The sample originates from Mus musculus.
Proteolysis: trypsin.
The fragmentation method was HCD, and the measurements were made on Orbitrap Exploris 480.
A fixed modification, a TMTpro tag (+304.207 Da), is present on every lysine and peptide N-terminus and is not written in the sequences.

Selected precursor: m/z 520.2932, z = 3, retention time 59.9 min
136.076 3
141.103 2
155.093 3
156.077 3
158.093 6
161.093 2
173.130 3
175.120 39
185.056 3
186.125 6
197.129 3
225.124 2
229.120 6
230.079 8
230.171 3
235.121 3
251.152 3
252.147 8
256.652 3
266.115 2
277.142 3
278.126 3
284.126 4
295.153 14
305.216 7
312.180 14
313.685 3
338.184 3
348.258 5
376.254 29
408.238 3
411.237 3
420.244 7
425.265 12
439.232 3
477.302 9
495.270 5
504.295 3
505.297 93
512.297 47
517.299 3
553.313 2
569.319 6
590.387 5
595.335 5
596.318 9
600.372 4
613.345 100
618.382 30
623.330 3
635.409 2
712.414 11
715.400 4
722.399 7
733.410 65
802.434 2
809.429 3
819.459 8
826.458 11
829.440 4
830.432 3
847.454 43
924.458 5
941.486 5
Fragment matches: [(158.09, "y_1-NH3"), (175.12, "y_1"), (229.12, "internal LD"), (230.08, "internal DN"), (251.15, "internal LH"), (256.65, "y_4++"), (295.15, "y_2-NH3"), (305.22, "tag ion"), (312.18, "y_2"), (338.18, "internal SLH"), (348.26, "a_1"), (376.25, "b_1"), (408.24, "y_3-NH3"), (425.27, "y_3"), (439.23, "internal TSLH"), (477.30, "a_2"), (495.27, "y_4-NH3"), (505.30, "b_2"), (512.30, "y_4"), (590.39, "a_3"), (595.34, "y_5-H2O"), (596.32, "y_5-NH3"), (600.37, "b_3-H2O"), (613.35, "y_5"), (618.38, "b_3"), (712.41, "y_6"), (715.40, "b_4-H2O"), (733.41, "b_4"), (809.43, "y_7-NH3"), (819.46, "a_5"), (826.46, "y_7"), (829.44, "b_5-H2O"), (830.43, "b_5-NH3"), (847.45, "b_5"), (924.46, "y_8-NH3"), (941.49, "y_8")]
Leading candidate: AELDNVTSLHR - firm, 99%
Elemental formula: C60[13C]7H112N18[15N]2O22; Monoisotopic mass: 1557.8436 Da; Precursor mass error: +9.1 ppm; Source protein: RB1-inducible coiled-coil protein 1 (Rb1cc1, Q9ESK9); Position in protein: 1149-1159; Protein's organism: Mus musculus; Measured neutral mass: 1557.858 Da